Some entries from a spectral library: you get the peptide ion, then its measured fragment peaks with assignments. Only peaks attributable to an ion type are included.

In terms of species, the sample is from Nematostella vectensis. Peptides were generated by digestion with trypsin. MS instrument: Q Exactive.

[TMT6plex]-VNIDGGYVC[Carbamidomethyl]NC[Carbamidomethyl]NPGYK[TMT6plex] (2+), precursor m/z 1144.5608
> 136.075	62 (imm Y)
> 230.169	1000 (whole tag)
> 275.079	52 (internal C[Carbamidomethyl]N)
> 301.242	243 (a1)
> 329.237	302 (b1)
> 376.274	366 (y1)
> 415.285	34 (a2)
> 443.280	398 (b2)
> 528.368	147 (a3)
> 539.337	133 (y2)
> 556.363	101 (b3)
> 596.358	59 (y3)
> 671.390	571 (b4)
> 675.400	27 (y4-H2O)
> 693.410	893 (y4)
> 728.411	67 (b5)
> 785.432	125 (b6)
> 790.425	37 (y5-NH3)
> 807.453	114 (y5)
> 920.500	97 (a7)
> 948.494	175 (b7)
> 967.484	68 (y6)
> 1019.567	23 (a8)
> 1047.563	133 (b8)
> 1081.523	59 (y7)
> 1136.054	58 (precursor-NH3^2)
> 1207.598	38 (b9)
> 1241.557	87 (y8)
> 1321.636	41 (b10)
> 1340.632	38 (y9)
> 1481.676	26 (b11)
> 1595.711	64 (b12)
> 1617.728	66 (y12)
Estimated probability: 0.99

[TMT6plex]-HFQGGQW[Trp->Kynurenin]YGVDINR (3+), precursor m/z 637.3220
> 101.071	426 (imm Q)
> 110.071	111 (imm H)
> 115.050	84 (internal GG)
> 120.080	354 (imm F)
> 136.075	405 (imm Y)
> 158.092	67 (y1-NH3)
> 175.118	390 (y1)
> 186.087	145 (internal QG)
> 230.169	901 (whole tag)
> 243.108	107 (internal QGG)
> 272.122	73 (internal GVD)
> 272.134	166 (y2-NH3)
> 289.161	95 (y2)
> 339.233	118 (a1)
> 367.228	696 (b1)
> 370.188	70 (b5-NH3^2)
> 385.219	63 (y3-NH3)
> 402.244	583 (y3)
> 486.300	79 (a2)
> 514.296	448 (b2)
> 517.272	241 (y4)
> 614.359	198 (a3)
> 616.339	124 (y5)
> 642.354	560 (b3)
> 673.360	1000 (y6)
> 682.348	58 (b4-NH3)
> 699.374	408 (b4)
> 756.396	588 (b5)
> 836.423	562 (y7)
> 856.459	121 (a6)
> 867.428	112 (b6-NH3)
> 884.454	443 (b6)
> 1009.469	114 (y8-NH3)
> 1026.496	115 (y8)
> 1074.528	101 (b7)
Estimated probability: 0.90

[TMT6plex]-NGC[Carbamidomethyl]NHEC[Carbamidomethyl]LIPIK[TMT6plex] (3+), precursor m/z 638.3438
> 102.055	23 (imm E)
> 110.071	305 (imm H)
> 133.042	23 (imm C(cam))
> 230.169	183 (whole tag)
> 246.126	33 (internal C[Carbamidomethyl]L-CO)
> 274.121	26 (internal C[Carbamidomethyl]L)
> 290.079	33 (internal EC[Carbamidomethyl])
> 344.212	17 (b1)
> 376.274	396 (y1)
> 462.201	18 (b6-H2O^2)
> 489.358	109 (y2)
> 542.217	22 (b7-H2O^2)
> 586.410	1000 (y3)
> 647.310	29 (a4)
> 675.305	223 (b4)
> 699.494	119 (y4)
> 784.370	401 (a5)
> 795.338	48 (b5-NH3)
> 812.364	360 (b5)
> 812.577	21 (y5)
> 913.411	160 (a6)
> 924.379	64 (b6-NH3)
> 941.407	585 (b6)
> 972.607	20 (y6)
> 1073.442	326 (a7)
> 1084.410	96 (b7-NH3)
> 1101.437	772 (b7)
> 1186.525	147 (a8)
> 1214.520	125 (b8)
> 1327.600	20 (b9)
Estimated probability: 0.99

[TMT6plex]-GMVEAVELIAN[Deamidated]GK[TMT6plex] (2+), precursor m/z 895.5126
> 230.169	510 (whole tag)
> 287.190	86 (b1)
> 376.274	144 (y1)
> 390.236	73 (a2)
> 418.231	184 (b2)
> 433.296	1000 (y2)
> 489.304	62 (a3)
> 517.299	147 (b3)
> 548.322	311 (y3)
> 618.346	55 (a4)
> 619.359	214 (y4)
> 646.341	269 (b4)
> 689.382	43 (a5)
> 717.377	309 (b5)
> 732.442	83 (y5)
> 845.526	66 (y6)
> 917.495	34 (a7)
> 945.487	361 (b7)
> 974.566	95 (y7)
> 1058.571	285 (b8)
> 1073.637	43 (y8)
> 1144.673	44 (y9)
> 1171.655	174 (b9)
> 1242.691	91 (b10)
> 1273.719	36 (y10)
> 1357.717	192 (b11)
Estimated probability: 0.99